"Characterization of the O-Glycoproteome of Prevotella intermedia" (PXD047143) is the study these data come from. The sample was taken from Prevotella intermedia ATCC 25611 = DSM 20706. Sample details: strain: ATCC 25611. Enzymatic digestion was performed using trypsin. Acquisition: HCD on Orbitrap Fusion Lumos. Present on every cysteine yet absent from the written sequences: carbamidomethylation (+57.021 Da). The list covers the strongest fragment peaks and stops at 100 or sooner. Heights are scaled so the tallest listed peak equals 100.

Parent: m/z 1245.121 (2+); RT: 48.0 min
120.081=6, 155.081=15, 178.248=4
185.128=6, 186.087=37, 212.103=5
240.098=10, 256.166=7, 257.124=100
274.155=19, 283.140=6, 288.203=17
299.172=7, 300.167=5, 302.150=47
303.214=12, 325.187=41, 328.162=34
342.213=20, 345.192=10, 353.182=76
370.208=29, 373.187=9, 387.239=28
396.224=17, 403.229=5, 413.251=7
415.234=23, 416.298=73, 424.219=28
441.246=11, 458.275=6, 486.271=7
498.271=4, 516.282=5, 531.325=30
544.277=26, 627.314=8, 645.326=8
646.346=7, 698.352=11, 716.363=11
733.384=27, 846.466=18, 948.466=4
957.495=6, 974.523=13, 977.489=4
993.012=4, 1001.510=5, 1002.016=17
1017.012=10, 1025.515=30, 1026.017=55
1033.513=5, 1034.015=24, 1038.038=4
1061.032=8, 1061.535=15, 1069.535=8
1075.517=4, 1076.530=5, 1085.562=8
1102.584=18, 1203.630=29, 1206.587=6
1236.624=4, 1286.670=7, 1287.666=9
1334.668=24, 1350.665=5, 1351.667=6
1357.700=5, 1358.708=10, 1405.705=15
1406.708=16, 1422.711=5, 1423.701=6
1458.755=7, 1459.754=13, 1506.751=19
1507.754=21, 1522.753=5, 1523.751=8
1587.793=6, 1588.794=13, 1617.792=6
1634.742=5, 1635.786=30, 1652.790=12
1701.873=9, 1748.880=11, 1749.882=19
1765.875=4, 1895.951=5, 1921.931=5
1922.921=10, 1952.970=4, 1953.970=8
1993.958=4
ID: no reliable match